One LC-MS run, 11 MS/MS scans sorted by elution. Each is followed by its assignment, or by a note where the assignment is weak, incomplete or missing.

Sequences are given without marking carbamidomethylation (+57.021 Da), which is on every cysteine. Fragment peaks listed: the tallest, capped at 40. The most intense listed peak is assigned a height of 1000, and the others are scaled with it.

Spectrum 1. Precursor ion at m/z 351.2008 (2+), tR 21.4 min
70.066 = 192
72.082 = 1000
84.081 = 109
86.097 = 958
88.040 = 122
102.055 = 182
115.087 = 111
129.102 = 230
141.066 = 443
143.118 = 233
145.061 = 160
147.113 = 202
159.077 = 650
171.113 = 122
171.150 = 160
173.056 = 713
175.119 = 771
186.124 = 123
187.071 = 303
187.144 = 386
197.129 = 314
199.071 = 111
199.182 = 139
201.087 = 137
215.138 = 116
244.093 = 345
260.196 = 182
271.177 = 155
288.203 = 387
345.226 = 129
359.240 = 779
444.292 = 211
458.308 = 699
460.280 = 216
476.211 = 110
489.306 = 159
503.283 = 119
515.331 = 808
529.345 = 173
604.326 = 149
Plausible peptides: {"DGAVALR": 0.80}
Peak assignments: 72.082 [Imm-V]; 86.097 [Imm-L/I]; 359.240 [y3+]; 175.119 [y1+]; 173.056 [b2+]; 458.308 [y4+]; 288.203 [y2+]; 244.093 [b3+]; 143.118 [int AV-CO]; 529.345 [y5+]; 145.061 [a2+]; 271.177 [y2-NH3+]; 88.040 [a1+]; 171.113 [int AV]

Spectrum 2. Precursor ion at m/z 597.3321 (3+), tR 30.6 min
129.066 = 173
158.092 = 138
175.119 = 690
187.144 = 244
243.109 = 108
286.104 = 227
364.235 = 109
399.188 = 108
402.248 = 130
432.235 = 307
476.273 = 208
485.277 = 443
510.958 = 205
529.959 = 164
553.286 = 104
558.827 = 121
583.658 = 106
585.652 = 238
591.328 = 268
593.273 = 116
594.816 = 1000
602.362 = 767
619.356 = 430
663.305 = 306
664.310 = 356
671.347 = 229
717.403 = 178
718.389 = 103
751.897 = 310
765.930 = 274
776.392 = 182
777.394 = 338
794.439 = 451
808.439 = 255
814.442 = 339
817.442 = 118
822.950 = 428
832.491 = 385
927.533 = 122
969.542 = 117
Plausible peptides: unidentified

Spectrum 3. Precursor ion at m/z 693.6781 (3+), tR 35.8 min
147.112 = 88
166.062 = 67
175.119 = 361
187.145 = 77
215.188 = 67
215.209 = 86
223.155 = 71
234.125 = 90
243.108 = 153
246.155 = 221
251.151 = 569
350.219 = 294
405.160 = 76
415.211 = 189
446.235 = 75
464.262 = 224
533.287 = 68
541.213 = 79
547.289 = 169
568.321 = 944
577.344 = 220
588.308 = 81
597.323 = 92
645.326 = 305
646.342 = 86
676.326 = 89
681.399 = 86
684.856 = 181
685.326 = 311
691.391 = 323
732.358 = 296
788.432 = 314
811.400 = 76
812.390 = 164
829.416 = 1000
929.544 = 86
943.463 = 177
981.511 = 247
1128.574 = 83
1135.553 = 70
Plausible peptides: unassigned

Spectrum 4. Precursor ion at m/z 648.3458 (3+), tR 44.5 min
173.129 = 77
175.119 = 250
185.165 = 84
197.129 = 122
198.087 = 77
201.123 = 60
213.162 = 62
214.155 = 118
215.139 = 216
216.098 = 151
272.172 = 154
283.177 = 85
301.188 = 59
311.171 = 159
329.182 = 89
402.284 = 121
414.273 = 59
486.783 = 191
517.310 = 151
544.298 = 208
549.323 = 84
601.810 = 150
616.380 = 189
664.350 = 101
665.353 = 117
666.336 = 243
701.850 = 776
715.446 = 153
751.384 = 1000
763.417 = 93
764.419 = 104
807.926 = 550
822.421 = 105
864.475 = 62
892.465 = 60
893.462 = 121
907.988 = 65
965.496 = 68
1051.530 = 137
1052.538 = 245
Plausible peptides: no peptide assigned

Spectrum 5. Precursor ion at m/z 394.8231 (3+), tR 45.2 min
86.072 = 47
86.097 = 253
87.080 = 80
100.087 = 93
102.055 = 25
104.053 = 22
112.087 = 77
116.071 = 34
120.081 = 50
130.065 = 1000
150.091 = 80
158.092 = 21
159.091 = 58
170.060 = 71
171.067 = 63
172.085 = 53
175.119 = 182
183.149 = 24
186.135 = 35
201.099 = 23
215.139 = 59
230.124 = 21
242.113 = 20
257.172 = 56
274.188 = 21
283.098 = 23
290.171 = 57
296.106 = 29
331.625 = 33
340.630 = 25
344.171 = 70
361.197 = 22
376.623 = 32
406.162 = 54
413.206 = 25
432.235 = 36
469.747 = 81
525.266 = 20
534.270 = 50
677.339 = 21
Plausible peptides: none found

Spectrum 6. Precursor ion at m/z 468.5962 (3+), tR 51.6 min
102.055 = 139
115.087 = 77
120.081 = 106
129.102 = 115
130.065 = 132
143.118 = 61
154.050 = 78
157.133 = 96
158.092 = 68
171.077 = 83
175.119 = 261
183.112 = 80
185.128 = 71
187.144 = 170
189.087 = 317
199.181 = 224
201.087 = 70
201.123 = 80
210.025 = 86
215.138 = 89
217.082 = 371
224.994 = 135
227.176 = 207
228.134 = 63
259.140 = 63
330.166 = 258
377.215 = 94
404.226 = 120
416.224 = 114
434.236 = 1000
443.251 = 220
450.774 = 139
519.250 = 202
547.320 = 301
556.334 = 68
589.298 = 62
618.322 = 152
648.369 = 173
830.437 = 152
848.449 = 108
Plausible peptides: not identified

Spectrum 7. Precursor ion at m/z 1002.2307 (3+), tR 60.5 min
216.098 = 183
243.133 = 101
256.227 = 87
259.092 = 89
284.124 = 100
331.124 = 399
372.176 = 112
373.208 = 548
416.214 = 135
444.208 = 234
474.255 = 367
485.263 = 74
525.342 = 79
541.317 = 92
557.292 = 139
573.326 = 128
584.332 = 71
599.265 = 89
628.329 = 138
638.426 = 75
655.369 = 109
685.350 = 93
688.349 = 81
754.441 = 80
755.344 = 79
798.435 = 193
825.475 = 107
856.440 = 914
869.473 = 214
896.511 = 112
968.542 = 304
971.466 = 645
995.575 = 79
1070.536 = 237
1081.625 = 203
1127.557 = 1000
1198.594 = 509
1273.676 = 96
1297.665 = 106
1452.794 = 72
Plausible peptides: no peptide assigned

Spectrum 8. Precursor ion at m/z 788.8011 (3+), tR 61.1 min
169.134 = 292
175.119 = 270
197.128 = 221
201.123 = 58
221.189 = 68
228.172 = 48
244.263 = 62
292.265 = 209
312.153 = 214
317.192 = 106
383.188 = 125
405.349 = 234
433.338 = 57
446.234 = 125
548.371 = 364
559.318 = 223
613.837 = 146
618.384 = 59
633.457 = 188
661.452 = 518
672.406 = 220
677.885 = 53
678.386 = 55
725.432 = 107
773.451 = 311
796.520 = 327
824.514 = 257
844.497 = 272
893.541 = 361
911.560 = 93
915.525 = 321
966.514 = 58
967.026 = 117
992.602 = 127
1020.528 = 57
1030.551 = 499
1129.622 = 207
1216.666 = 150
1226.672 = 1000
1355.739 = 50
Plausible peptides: unknown

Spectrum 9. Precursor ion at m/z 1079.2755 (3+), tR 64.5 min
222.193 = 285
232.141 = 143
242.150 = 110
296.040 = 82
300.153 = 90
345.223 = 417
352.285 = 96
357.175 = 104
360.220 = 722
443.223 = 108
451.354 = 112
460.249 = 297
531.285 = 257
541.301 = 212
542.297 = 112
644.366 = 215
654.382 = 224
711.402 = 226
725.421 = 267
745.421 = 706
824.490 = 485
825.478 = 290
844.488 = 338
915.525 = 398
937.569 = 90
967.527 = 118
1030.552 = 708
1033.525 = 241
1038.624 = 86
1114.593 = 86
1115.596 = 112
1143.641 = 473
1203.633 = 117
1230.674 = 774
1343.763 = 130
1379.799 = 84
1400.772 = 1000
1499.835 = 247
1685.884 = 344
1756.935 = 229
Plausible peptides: no reliable match
Part of the spectrum fits: ALLQDIAVLTGGQVVAGEVGLSLDAVTLADLGR (3+), giving 232.141 [y2+]; 345.223 [y3+]; 460.249 [y4+]; 531.285 [y5+]; 541.301 [b5+]; 654.382 [b6+]; 725.421 [b7+]; 745.421 [y7+]; 824.490 [b8+]; 844.488 [y8+]; 915.525 [y9+]; 937.569 [b9+]; 1030.552 [y10+]; 1038.624 [b10+]; 1143.641 [y11+]; 1230.674 [y12+]; 1400.772 [y14+]; 1499.835 [y15+]; 1756.935 [y18+]

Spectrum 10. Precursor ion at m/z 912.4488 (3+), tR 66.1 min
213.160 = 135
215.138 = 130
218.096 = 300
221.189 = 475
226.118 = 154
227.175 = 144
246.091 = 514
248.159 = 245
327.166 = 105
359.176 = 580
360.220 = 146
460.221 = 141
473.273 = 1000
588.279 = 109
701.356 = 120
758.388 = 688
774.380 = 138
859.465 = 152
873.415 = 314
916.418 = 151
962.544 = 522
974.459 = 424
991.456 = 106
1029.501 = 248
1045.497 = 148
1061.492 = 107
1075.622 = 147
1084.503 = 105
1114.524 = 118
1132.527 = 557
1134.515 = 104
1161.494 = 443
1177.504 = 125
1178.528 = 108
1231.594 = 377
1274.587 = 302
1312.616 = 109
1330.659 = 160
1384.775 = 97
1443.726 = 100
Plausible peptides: unidentified
Part of the spectrum fits: NMITGAAQM[+15.9949]DGAILVVSATDGPMPQTK (3+), giving 246.091 [b2+]; 248.159 [y2+]; 359.176 [b3+]; 460.221 [b4+]; 473.273 [y4+]; 588.279 [b6+]; 758.388 [y7+]; 873.415 [y8+]; 974.459 [y9+]; 1045.497 [y10+]; 1132.527 [y11+]; 1177.504 [b12+]; 1231.594 [y12+]; 1330.659 [y13+]

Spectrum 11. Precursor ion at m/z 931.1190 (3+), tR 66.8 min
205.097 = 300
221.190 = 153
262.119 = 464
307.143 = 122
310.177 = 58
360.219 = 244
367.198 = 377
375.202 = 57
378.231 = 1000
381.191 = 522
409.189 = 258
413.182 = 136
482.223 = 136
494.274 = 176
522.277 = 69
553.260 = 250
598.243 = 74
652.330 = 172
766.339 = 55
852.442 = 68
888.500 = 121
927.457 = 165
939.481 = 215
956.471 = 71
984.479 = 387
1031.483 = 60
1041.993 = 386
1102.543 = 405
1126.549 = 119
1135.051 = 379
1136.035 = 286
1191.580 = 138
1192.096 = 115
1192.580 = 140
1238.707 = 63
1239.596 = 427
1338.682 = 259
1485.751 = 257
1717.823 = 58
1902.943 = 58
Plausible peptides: unidentified
Part of the spectrum fits: GFGFISVDGGGPDVFVHYSSIVADGYK (3+), giving 205.097 [b2+]; 262.119 [b3+]; 310.177 [y2+]; 367.198 [y3+]; 409.189 [b4+]; 482.223 [y4+]; 553.260 [y5+]; 652.330 [y6+]; 852.442 [y8+]; 939.481 [y9+]; 1102.543 [y10+]; 1239.596 [y11+]

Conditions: Taxonomy: Frankia alni ACN14a. Proteins briefly run into SDS-PAGE, excised as a single band, trypsin-digested; peptides analysed by nanoLC-MS/MS on a Q Exactive HF. Recorded for this sample: strain: ACN14a. Protease for the digest: trypsin.